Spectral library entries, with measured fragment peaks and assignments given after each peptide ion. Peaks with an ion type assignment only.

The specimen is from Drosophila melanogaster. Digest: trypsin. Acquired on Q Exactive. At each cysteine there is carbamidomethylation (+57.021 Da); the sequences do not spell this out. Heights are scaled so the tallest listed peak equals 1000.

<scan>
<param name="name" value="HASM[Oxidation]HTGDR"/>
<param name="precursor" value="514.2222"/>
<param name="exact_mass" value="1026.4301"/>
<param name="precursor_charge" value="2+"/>
<data>
  <peak mz="110.072" intensity="1000" assignment="imm(H)"/>
  <peak mz="175.119" intensity="305" assignment="y_1"/>
  <peak mz="181.109" intensity="392" assignment="a_2"/>
  <peak mz="209.103" intensity="872" assignment="b_2"/>
  <peak mz="296.135" intensity="50" assignment="b_3"/>
  <peak mz="347.170" intensity="53" assignment="y_3"/>
  <peak mz="448.212" intensity="102" assignment="y_4"/>
  <peak mz="482.223" intensity="316" assignment="prec-CH4SO++"/>
  <peak mz="585.274" intensity="135" assignment="y_5"/>
  <peak mz="668.315" intensity="32" assignment="y_6-CH4SO"/>
  <peak mz="755.345" intensity="634" assignment="y_7-CH4SO"/>
  <peak mz="819.341" intensity="251" assignment="y_7"/>
  <peak mz="826.382" intensity="338" assignment="y_8-CH4SO"/>
  <peak mz="890.376" intensity="219" assignment="y_8"/>
</data>
</scan>
Confidence: 99%

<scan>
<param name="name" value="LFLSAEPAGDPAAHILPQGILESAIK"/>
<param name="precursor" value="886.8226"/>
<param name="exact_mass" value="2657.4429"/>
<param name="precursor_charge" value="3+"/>
<data>
  <peak mz="120.081" intensity="256" assignment="imm(F)"/>
  <peak mz="129.102" intensity="41" assignment="y_1-H2O"/>
  <peak mz="169.097" intensity="18" assignment="int PA"/>
  <peak mz="201.123" intensity="75" assignment="y_4-NH3++"/>
  <peak mz="213.086" intensity="24" assignment="int DP"/>
  <peak mz="233.165" intensity="267" assignment="a_2"/>
  <peak mz="243.133" intensity="17" assignment="int LE"/>
  <peak mz="254.149" intensity="48" assignment="int LSA-H2O"/>
  <peak mz="261.159" intensity="292" assignment="b_2"/>
  <peak mz="272.160" intensity="21" assignment="int LSA"/>
  <peak mz="288.118" intensity="31" assignment="int SAE"/>
  <peak mz="341.146" intensity="66" assignment="int PAGD"/>
  <peak mz="374.244" intensity="28" assignment="b_3"/>
  <peak mz="377.192" intensity="18" assignment="int PAAH"/>
  <peak mz="418.265" intensity="35" assignment="y_4"/>
  <peak mz="490.276" intensity="17" assignment="int PAAHI"/>
  <peak mz="603.361" intensity="20" assignment="int PAAHIL"/>
  <peak mz="661.349" intensity="24" assignment="b_6"/>
  <peak mz="709.925" intensity="17" assignment="y_13++"/>
  <peak mz="915.500" intensity="37" assignment="y_18++"/>
  <peak mz="943.489" intensity="65" assignment="b_19++"/>
  <peak mz="999.554" intensity="45" assignment="y_20++"/>
  <peak mz="1055.601" intensity="186" assignment="y_10"/>
  <peak mz="1099.574" intensity="78" assignment="y_22++"/>
  <peak mz="1143.115" intensity="118" assignment="y_23++"/>
  <peak mz="1168.679" intensity="115" assignment="y_11"/>
  <peak mz="1200.149" intensity="20" assignment="b_24++"/>
  <peak mz="1281.771" intensity="35" assignment="y_12"/>
  <peak mz="1657.962" intensity="421" assignment="y_16"/>
  <peak mz="1998.101" intensity="1000" assignment="y_20"/>
  <peak mz="2127.116" intensity="129" assignment="y_21"/>
</data>
</scan>
Confidence: 99%

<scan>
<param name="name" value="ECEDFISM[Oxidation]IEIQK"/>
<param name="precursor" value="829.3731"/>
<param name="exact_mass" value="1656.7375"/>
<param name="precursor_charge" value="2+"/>
<data>
  <peak mz="101.071" intensity="51" assignment="imm(Q)"/>
  <peak mz="102.055" intensity="176" assignment="a_1"/>
  <peak mz="120.081" intensity="46" assignment="imm(F)"/>
  <peak mz="129.103" intensity="96" assignment="y_1-H2O"/>
  <peak mz="130.087" intensity="71" assignment="y_1-NH3"/>
  <peak mz="147.113" intensity="147" assignment="y_1"/>
  <peak mz="257.160" intensity="78" assignment="y_2-H2O"/>
  <peak mz="258.144" intensity="185" assignment="y_2-NH3"/>
  <peak mz="262.086" intensity="61" assignment="a_2"/>
  <peak mz="272.070" intensity="487" assignment="b_2-H2O"/>
  <peak mz="275.171" intensity="141" assignment="y_2"/>
  <peak mz="290.080" intensity="199" assignment="b_2"/>
  <peak mz="388.256" intensity="235" assignment="y_3"/>
  <peak mz="401.113" intensity="140" assignment="b_3-H2O"/>
  <peak mz="477.202" intensity="84" assignment="int SM[Oxidation]IE"/>
  <peak mz="516.138" intensity="640" assignment="b_4-H2O"/>
  <peak mz="517.298" intensity="169" assignment="y_4"/>
  <peak mz="630.383" intensity="123" assignment="y_5"/>
  <peak mz="663.205" intensity="169" assignment="b_5-H2O"/>
  <peak mz="864.446" intensity="1000" assignment="y_7"/>
  <peak mz="977.530" intensity="266" assignment="y_8"/>
  <peak mz="1124.594" intensity="88" assignment="y_9"/>
</data>
</scan>
Confidence: 99%

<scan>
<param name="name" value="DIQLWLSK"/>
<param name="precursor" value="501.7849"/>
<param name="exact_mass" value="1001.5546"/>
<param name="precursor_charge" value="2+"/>
<data>
  <peak mz="101.071" intensity="83" assignment="imm(Q)"/>
  <peak mz="129.102" intensity="71" assignment="y_1-H2O"/>
  <peak mz="130.086" intensity="38" assignment="y_1-NH3"/>
  <peak mz="147.112" intensity="70" assignment="y_1"/>
  <peak mz="159.092" intensity="111" assignment="imm(W)"/>
  <peak mz="201.123" intensity="1000" assignment="a_2"/>
  <peak mz="214.155" intensity="45" assignment="int IQ-CO"/>
  <peak mz="216.134" intensity="41" assignment="y_2-H2O"/>
  <peak mz="229.118" intensity="110" assignment="b_2"/>
  <peak mz="234.144" intensity="215" assignment="y_2"/>
  <peak mz="242.150" intensity="62" assignment="int IQ"/>
  <peak mz="272.175" intensity="51" assignment="int LW-CO"/>
  <peak mz="300.170" intensity="82" assignment="int LW"/>
  <peak mz="347.228" intensity="144" assignment="y_3"/>
  <peak mz="357.177" intensity="78" assignment="b_3"/>
  <peak mz="378.724" intensity="63" assignment="y_6-H2O++"/>
  <peak mz="387.200" intensity="18" assignment="int WLS"/>
  <peak mz="428.230" intensity="66" assignment="int QLW"/>
  <peak mz="470.257" intensity="27" assignment="b_4"/>
  <peak mz="533.309" intensity="156" assignment="y_4"/>
  <peak mz="629.365" intensity="11" assignment="y_5-NH3"/>
  <peak mz="646.392" intensity="150" assignment="y_5"/>
  <peak mz="756.436" intensity="41" assignment="y_6-H2O"/>
  <peak mz="757.429" intensity="223" assignment="y_6-NH3"/>
  <peak mz="774.450" intensity="181" assignment="y_6"/>
</data>
</scan>
Confidence: 99%

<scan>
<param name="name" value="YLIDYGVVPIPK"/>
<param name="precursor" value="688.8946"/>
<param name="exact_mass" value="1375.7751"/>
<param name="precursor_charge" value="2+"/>
<data>
  <peak mz="129.102" intensity="119" assignment="y_1-H2O"/>
  <peak mz="130.086" intensity="29" assignment="y_1-NH3"/>
  <peak mz="136.076" intensity="910" assignment="imm(Y)"/>
  <peak mz="147.113" intensity="84" assignment="y_1"/>
  <peak mz="183.149" intensity="78" assignment="int PI-CO"/>
  <peak mz="197.129" intensity="24" assignment="int VP"/>
  <peak mz="199.180" intensity="72" assignment="int LI-CO"/>
  <peak mz="201.124" intensity="26" assignment="int ID-CO"/>
  <peak mz="211.144" intensity="62" assignment="int PI"/>
  <peak mz="226.155" intensity="110" assignment="y_2-H2O"/>
  <peak mz="227.176" intensity="28" assignment="int LI"/>
  <peak mz="229.118" intensity="56" assignment="int ID"/>
  <peak mz="244.165" intensity="701" assignment="y_2"/>
  <peak mz="249.160" intensity="1000" assignment="a_2"/>
  <peak mz="251.103" intensity="31" assignment="int DY-CO"/>
  <peak mz="256.165" intensity="22" assignment="int GVV"/>
  <peak mz="277.154" intensity="617" assignment="b_2"/>
  <peak mz="279.097" intensity="43" assignment="int DY"/>
  <peak mz="310.212" intensity="22" assignment="int VPI"/>
  <peak mz="320.159" intensity="58" assignment="int YGV"/>
  <peak mz="336.120" intensity="56" assignment="int DYG"/>
  <peak mz="342.203" intensity="49" assignment="int LID"/>
  <peak mz="353.218" intensity="32" assignment="int GVVP"/>
  <peak mz="390.239" intensity="22" assignment="b_3"/>
  <peak mz="392.181" intensity="36" assignment="int IDY"/>
  <peak mz="419.226" intensity="32" assignment="int YGVV"/>
  <peak mz="435.188" intensity="112" assignment="int DYGV"/>
  <peak mz="454.302" intensity="548" assignment="y_4"/>
  <peak mz="505.260" intensity="64" assignment="b_4"/>
  <peak mz="553.371" intensity="128" assignment="y_5"/>
  <peak mz="652.434" intensity="31" assignment="y_6"/>
  <peak mz="709.460" intensity="318" assignment="y_7"/>
  <peak mz="872.524" intensity="280" assignment="y_8"/>
  <peak mz="987.550" intensity="448" assignment="y_9"/>
  <peak mz="1100.632" intensity="496" assignment="y_10"/>
  <peak mz="1213.711" intensity="27" assignment="y_11"/>
</data>
</scan>
Confidence: 99%